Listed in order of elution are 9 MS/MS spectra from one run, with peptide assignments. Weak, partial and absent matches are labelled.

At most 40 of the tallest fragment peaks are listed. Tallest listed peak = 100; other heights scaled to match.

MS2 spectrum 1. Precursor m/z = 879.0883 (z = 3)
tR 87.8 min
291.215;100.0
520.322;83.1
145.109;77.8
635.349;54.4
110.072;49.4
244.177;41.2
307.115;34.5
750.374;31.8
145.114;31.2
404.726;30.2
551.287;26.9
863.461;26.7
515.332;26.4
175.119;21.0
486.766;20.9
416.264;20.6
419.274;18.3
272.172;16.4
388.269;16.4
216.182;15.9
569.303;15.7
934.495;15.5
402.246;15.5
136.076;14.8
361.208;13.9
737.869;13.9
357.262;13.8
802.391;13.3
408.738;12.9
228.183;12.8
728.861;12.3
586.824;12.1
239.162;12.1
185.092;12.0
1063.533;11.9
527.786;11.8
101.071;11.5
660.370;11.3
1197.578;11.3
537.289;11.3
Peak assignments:
291.215 → y1
419.274 → y2
520.322 → y3
635.349 → y4
750.374 → y5
863.461 → y6
934.495 → y7
1063.533 → y8
244.177 → b1
357.262 → b2
660.370 → b5
408.738 → b6²⁺
402.246 → y2-NH3
486.766 → b8-H3PO4²⁺
551.287 → b9-H3PO4²⁺
216.182 → a1
101.071 → immonium Q
145.109 → whole tag
Peptide candidates: {"[iTRAQ4plex]-VITSDRSS[Phospho]EVGTDEALDDTQK[iTRAQ4plex] picked at isotope +1": 0.70, "[iTRAQ4plex]-VITSDRS[Phospho]SEVGTDEALDDTQK[iTRAQ4plex] picked at isotope +1": 0.30}
The site of the modification is ambiguous.
Protein: STE20-like serine/threonine-protein kinase (Slk, O54988)
Location: 536-556

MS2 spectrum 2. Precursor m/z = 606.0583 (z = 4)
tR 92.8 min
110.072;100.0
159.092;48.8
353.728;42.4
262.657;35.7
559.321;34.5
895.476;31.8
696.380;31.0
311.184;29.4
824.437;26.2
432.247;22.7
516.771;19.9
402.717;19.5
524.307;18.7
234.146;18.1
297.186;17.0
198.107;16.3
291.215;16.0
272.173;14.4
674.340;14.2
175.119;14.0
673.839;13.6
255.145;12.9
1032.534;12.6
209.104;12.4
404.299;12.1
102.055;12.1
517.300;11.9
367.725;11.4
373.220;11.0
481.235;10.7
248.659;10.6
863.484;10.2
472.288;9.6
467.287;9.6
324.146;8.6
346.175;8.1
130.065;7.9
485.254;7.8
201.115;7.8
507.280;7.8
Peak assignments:
175.119 → y1
272.173 → y2
373.220 → y3
472.288 → y4
559.321 → y5
696.380 → y6
824.437 → y7
895.476 → y8
1032.534 → y9
516.771 → y9²⁺
673.839 → y12²⁺
481.235 → b7²⁺
255.145 → y2-NH3
467.287 → b3-H3PO4
234.146 → b3-H3PO4²⁺
524.307 → b4-H3PO4
262.657 → b4-H3PO4²⁺
311.184 → b5-H3PO4²⁺
367.725 → b6-H3PO4²⁺
863.484 → b7-H3PO4
432.247 → b7-H3PO4²⁺
517.300 → b9-H3PO4²⁺
209.104 → internal HA
324.146 → internal WH
102.055 → immonium E
110.072 → immonium H
159.092 → immonium W
674.340 → y12²⁺ isotope
Peptide candidates: {"[iTRAQ4plex]-RPS[Phospho]GPIELGAWHAQHSVTPR picked at isotope +1": 0.99}
Matched intensity: 78%
Bond coverage: 11 of 19
Protein: GAS2-like protein 1 (Gas2l1, Q8JZP9)
Location: 652-671
Order not fixed by the main ion series: R1-E7, G9-W11

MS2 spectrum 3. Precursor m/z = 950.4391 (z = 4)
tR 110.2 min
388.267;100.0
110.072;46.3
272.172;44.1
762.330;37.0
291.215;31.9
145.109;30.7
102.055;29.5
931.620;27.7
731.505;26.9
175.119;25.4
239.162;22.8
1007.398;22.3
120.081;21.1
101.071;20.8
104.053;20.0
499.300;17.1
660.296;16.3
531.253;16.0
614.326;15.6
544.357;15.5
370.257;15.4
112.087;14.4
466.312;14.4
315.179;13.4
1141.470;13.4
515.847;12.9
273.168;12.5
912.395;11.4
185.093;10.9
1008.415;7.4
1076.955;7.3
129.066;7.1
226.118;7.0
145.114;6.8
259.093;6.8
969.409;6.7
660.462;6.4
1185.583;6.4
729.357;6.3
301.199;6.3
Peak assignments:
291.215 → y1
388.267 → y2
660.462 → y3
731.505 → y4
931.620 → y6
466.312 → y6²⁺
515.847 → y7²⁺
273.168 → b1
531.253 → b3
660.296 → b4
370.257 → y2-H2O
762.330 → b12-H3PO4²⁺
129.066 → internal GA
185.093 → internal PS
259.093 → internal EE
544.357 → internal SLAK[iTRAQ4plex]
101.071 → immonium Q
102.055 → immonium E
104.053 → immonium M
112.087 → immonium R-NH3
120.081 → immonium F
145.109 → whole tag
Peptide candidates: {"[iTRAQ4plex]-QEEETMDFRSGS[Phospho]PSDNSGAEEMEVSLAK[iTRAQ4plex]PK[iTRAQ4plex] picked at isotope +1": 0.55, "[iTRAQ4plex]-QEEETMDFRS[Phospho]GSPSDN[Deamidated]SGAEEMEVSLAK[iTRAQ4plex]PK[iTRAQ4plex]": 0.20, "[iTRAQ4plex]-QEEETMDFRS[Phospho]GSPSDNSGAEEMEVSLAK[iTRAQ4plex]PK[iTRAQ4plex] picked at isotope +1": 0.05, "another sequence or form": 0.20}
Protein: RAC-alpha serine/threonine-protein kinase (Akt1, P31750)
Location: 113-142

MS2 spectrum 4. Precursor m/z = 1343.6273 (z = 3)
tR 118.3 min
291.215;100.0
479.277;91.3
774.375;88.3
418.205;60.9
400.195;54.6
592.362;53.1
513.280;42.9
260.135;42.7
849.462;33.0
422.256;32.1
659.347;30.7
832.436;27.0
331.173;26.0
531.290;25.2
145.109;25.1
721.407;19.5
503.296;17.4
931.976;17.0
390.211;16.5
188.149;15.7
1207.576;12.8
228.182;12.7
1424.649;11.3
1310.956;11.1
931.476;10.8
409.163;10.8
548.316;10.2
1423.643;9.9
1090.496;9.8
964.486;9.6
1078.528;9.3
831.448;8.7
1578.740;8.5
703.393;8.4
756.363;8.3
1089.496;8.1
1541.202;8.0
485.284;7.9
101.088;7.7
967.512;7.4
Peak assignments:
291.215 → y1
422.256 → y2
479.277 → y3
592.362 → y4
721.407 → y5
849.462 → y6
964.486 → y7
1078.528 → y8
1207.576 → y9
1423.643 → y11
260.135 → b1
331.173 → b2
418.205 → b3
531.290 → b4
659.347 → b5
774.375 → b6
1089.496 → b8
703.393 → y5-H2O
831.448 → y6-H2O
832.436 → y6-NH3
400.195 → b3-H2O
513.280 → b4-H2O
756.363 → b6-H2O
931.476 → b14-H3PO4²⁺
390.211 → a3
503.296 → a4
145.109 → whole tag
931.976 → b14-H3PO4²⁺ isotope
1090.496 → b8 isotope
1424.649 → y11 isotope
Peptide candidates: {"[iTRAQ4plex]-DASLQDWEFGK[iTRAQ4plex]RAS[Phospho]VSTNQDTDENDQELGMK[iTRAQ4plex] picked at isotope +2": 0.40, "[iTRAQ4plex]-DASLQDWEFGK[iTRAQ4plex]RAS[Phospho]VSTN[Deamidated]QDTDENDQELGMK[iTRAQ4plex] picked at isotope +1": 0.35, "[iTRAQ4plex]-DASLQDWEFGK[iTRAQ4plex]RAS[Phospho]VSTNQ[Deamidated]DTDENDQELGMK[iTRAQ4plex] picked at isotope +1": 0.10}
The extra dalton could be deamidation or an isotope peak.
Protein: 182 kDa tankyrase-1-binding protein (Tnks1bp1, P58871)
Location: 874-904

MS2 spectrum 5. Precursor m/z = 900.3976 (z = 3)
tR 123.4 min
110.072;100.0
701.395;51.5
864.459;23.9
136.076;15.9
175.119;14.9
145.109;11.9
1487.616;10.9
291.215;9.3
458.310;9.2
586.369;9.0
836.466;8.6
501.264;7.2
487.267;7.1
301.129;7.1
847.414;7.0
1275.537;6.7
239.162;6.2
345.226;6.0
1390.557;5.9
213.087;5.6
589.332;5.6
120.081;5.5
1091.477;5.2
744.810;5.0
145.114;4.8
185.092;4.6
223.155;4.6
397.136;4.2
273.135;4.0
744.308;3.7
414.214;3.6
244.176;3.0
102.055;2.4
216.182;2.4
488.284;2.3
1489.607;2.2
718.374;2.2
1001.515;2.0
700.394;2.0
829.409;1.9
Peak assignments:
175.119 → y1
488.284 → y4
244.176 → b1
345.226 → b2
458.310 → b3
586.369 → b4
701.395 → b5
864.459 → b6
1001.515 → b7
501.264 → b7²⁺
1275.537 → y11-H3PO4
1390.557 → y12-H3PO4
1487.616 → y13-H3PO4
744.308 → y13-H3PO4²⁺
216.182 → a1
836.466 → a6
185.092 → internal PD-CO
213.087 → internal PD
273.135 → internal YH-CO
301.129 → internal YH
414.214 → internal YHL
102.055 → immonium E
110.072 → immonium H
136.076 → immonium Y
145.109 → whole tag
744.810 → y13-H3PO4²⁺ isotope
Peptide candidates: {"[iTRAQ4plex]-VTLQDYHLPDSDEDEET[Phospho]AIQ[Deamidated]R": 0.90}
Matched intensity: 83%
Bond coverage: 9 of 20
Protein: Abscission/NoCut checkpoint regulator (Zfyve19, Q9DAZ9)
Location: 270-290
Order not fixed by the main ion series: L8-T17, A18-Q20

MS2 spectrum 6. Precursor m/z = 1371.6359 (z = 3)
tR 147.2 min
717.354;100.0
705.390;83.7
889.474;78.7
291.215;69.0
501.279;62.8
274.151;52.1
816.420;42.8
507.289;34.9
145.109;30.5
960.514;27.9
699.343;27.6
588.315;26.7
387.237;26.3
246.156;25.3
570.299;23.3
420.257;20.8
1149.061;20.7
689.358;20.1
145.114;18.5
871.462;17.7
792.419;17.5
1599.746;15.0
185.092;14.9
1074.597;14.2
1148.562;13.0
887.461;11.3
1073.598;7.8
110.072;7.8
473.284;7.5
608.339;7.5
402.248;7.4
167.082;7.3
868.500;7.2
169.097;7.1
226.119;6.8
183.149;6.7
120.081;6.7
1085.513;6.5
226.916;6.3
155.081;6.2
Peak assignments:
291.215 → y1
420.257 → y2
507.289 → y3
608.339 → y4
705.390 → y5
792.419 → y6
889.474 → y7
960.514 → y8
1073.598 → y9
1148.562 → y19²⁺
274.151 → b1
387.237 → b2
501.279 → b3
588.315 → b4
717.354 → b5
816.420 → b6
887.461 → b7
402.248 → y2-H2O
871.462 → y7-H2O
570.299 → b4-H2O
699.343 → b5-H2O
1085.513 → b9-H3PO4
246.156 → a1
473.284 → a3
689.358 → a5
167.082 → internal PS-H2O
169.097 → internal AP
185.092 → internal PS
226.119 → internal PQ
120.081 → immonium F
145.109 → whole tag
1074.597 → y9 isotope
1149.061 → y19²⁺ isotope
Peptide candidates: {"[iTRAQ4plex]-ELNSEVAS[Phospho]ETESTVDSEFSRPQFEDLAPSPTSEK[iTRAQ4plex] picked at isotope +2": 0.55, "[iTRAQ4plex]-ELNSEVASETES[Phospho]TVDSEFSRPQFEDLAPSPTSEK[iTRAQ4plex] picked at isotope +2": 0.15, "[iTRAQ4plex]-ELNSEVASET[Phospho]ESTVDSEFSRPQFEDLAPSPTSEK[iTRAQ4plex] picked at isotope +2": 0.10, "[iTRAQ4plex]-ELNSEVASETEST[Phospho]VDSEFSRPQFEDLAPSPTSEK[iTRAQ4plex] picked at isotope +2": 0.10}
The site of the modification is ambiguous.
Protein: Dystrobrevin alpha (Dtna, Q9D2N4)
Location: 638-671

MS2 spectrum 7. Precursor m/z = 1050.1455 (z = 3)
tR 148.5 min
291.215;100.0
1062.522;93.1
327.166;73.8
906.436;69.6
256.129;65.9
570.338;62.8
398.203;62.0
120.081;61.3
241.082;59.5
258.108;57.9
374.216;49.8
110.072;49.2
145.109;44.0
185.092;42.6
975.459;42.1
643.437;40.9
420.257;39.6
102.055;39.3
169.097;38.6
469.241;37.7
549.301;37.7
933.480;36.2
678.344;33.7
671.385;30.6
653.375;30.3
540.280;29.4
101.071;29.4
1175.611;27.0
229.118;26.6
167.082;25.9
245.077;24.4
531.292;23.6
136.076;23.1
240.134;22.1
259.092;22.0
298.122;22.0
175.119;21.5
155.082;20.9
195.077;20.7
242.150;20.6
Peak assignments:
291.215 → y1
420.257 → y2
549.301 → y3
678.344 → y4
906.436 → y6
374.216 → b2
570.338 → b4
671.385 → b5
933.480 → b7
1062.522 → b8
1175.611 → b9
531.292 → y3-H2O
975.459 → y7-H3PO4
653.375 → b5-H2O
229.118 → internal EV
241.082 → internal EE-H2O
242.150 → internal IQ
245.077 → internal DE
258.108 → internal QE
259.092 → internal EE
101.071 → immonium Q
102.055 → immonium E
120.081 → immonium F
145.109 → whole tag
Peptide candidates: {"[iTRAQ4plex]-TQPVTFDEIQEVEEEGVS[Phospho]PMEEEK[iTRAQ4plex] picked at isotope +1": 0.98}
Matched intensity: 64%
Bond coverage: 11 of 23
Order not fixed by the main ion series: T1-Q2, P3-V4, F6-D7, Q10-S18, P19-M20

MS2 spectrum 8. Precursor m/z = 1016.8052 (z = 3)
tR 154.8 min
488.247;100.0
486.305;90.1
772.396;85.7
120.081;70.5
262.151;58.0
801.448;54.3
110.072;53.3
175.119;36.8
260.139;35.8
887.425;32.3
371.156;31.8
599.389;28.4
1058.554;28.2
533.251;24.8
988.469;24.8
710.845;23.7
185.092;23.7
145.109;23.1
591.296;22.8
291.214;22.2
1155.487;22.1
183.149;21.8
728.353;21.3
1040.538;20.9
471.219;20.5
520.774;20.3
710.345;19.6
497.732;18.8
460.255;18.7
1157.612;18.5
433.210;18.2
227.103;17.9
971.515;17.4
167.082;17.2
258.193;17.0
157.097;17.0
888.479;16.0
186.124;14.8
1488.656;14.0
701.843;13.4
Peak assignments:
175.119 → y1
262.151 → y2
488.247 → y4
772.396 → y7
887.425 → y8
988.469 → y9
258.193 → b1
486.305 → b3
599.389 → b4
801.448 → b6
888.479 → b7
471.219 → y4-NH3
971.515 → b8-H2O
1058.554 → b9-H3PO4
1157.612 → b10-H3PO4
157.097 → internal PS-CO
167.082 → internal PS-H2O
185.092 → internal PS
227.103 → internal PE
371.156 → internal PSAD
120.081 → immonium F
145.109 → whole tag
Peptide candidates: {"[iTRAQ4plex]-LLDLSDSTS[Phospho]VASFPSADETDGNLPESR picked at isotope +1": 0.40, "[iTRAQ4plex]-LLDLSDST[Phospho]SVASFPSADETDGNLPESR picked at isotope +1": 0.25, "[iTRAQ4plex]-LLDLSDSTSVASFPS[Phospho]ADETDGNLPESR picked at isotope +1": 0.15, "[iTRAQ4plex]-LLDLSDSTSVAS[Phospho]FPSADETDGNLPESR picked at isotope +1": 0.15}
The site of the modification is ambiguous.
Protein: Rho-associated protein kinase 1 (Rock1, P70335)
Location: 1094-1120

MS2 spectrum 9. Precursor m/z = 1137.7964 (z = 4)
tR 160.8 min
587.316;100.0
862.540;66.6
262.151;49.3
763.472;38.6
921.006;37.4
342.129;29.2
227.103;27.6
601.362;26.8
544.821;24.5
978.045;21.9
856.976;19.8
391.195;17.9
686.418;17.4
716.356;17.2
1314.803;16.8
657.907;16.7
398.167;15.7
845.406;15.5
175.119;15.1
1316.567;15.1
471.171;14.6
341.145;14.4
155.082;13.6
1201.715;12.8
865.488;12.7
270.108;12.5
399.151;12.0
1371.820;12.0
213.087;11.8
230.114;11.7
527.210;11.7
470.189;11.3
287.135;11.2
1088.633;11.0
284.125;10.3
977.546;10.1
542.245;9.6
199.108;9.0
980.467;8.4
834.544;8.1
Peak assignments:
175.119 → y1
262.151 → y2
391.195 → y3
587.316 → y5
716.356 → y6
845.406 → y7
763.472 → b4
862.540 → b5
1088.633 → b7
544.821 → b7²⁺
1201.715 → b8
601.362 → b8²⁺
1314.803 → b9
657.907 → b9²⁺
1371.820 → b10
686.418 → b10²⁺
856.976 → b13²⁺
921.006 → b14²⁺
977.546 → b15²⁺
1316.567 → y12-H3PO4
834.544 → a5
155.082 → internal GP
199.108 → internal PE-CO
213.087 → internal PD
227.103 → internal PE
270.108 → internal GPD
284.125 → internal GPE
341.145 → internal PDQ
342.129 → internal PED
398.167 → internal GPDQ
399.151 → internal GPED
470.189 → internal PEDQ
471.171 → internal PEDE
978.045 → b15²⁺ isotope
Peptide candidates: {"[iTRAQ4plex]-AFQK[iTRAQ4plex]VPELLGPEDQLVLGPDQPEDEVGES[Phospho]SEEEPVESR picked at isotope +2": 0.45, "[iTRAQ4plex]-AFQK[iTRAQ4plex]VPELLGPEDQLVLGPDQPEDEVGESS[Phospho]EEEPVESR picked at isotope +2": 0.40, "another sequence or form": 0.15}
The site of the modification is ambiguous.
Protein: Caveolae-associated protein 3 (Cavin3, Q91VJ2)
Location: 137-174

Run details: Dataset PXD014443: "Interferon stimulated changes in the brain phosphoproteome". Material from Mus musculus was analysed. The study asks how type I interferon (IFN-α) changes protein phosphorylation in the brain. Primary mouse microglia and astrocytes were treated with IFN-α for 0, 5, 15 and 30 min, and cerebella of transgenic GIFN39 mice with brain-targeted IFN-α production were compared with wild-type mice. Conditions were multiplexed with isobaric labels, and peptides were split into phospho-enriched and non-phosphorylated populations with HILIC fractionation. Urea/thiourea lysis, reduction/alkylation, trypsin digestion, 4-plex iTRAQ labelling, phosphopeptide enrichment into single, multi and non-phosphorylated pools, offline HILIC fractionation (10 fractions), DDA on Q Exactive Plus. Digestion enzyme: trypsin.